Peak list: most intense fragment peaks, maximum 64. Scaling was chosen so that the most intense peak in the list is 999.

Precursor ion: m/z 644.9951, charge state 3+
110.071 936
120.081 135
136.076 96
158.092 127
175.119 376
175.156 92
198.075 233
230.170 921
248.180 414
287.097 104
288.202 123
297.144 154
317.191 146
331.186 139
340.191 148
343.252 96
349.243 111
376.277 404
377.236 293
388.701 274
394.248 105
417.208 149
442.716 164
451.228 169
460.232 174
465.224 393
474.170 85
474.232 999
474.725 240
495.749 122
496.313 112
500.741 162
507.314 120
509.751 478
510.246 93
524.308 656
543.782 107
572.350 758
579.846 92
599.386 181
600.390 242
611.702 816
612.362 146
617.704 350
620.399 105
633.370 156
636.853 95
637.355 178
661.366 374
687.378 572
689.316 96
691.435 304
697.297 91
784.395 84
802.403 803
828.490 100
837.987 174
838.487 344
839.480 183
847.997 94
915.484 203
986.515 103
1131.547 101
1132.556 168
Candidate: [+229.1629]-FFHN[+0.9840]GNAIDDGVQIR
Estimated confidence: 0.98
Elemental formula: C83[13C]4H130N23[15N]O26 | Calculated monoisotopic mass: 1931.9693 Da | Cleavages seen: 12 of 14 | Measured neutral mass: 1931.963 Da | Residues whose order the peaks leave open: G11-Q13
Labelled peaks: b6 2+ 474.232 | imm(H) 110.071 | intact tag 230.170 | y7 802.403 | y5 572.350 | b2 524.308 | y6 687.378 | b7 2+ 509.751 | b6-H2O 2+ 465.224 | y1 175.119 | b3 661.366 | b1 377.236 | b4 2+ 388.701 | y8 915.484 | b7-H2O 2+ 500.741 | a3 633.370 | b5 2+ 417.208 | b3 2+ 331.186 | imm(F) 120.081 | y1-NH3 158.092 | y2 288.202 | a2 496.313 | a1 349.243 | int. N[+0.9840]GN 287.097 | y9 986.515 | y7-H2O 784.395

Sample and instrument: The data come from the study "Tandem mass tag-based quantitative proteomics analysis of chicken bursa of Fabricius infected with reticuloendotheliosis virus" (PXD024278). Sample species: Gallus gallus. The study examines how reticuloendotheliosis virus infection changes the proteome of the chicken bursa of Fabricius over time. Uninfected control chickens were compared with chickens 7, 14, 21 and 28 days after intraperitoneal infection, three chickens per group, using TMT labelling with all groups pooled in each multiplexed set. Recorded for this sample: strain: specific-pathogen-free chicken; material: bursa of Fabricius; fraction: 8. Digestion protease: trypsin. Spectra were acquired by HCD fragmentation; the instrument was Q Exactive Plus.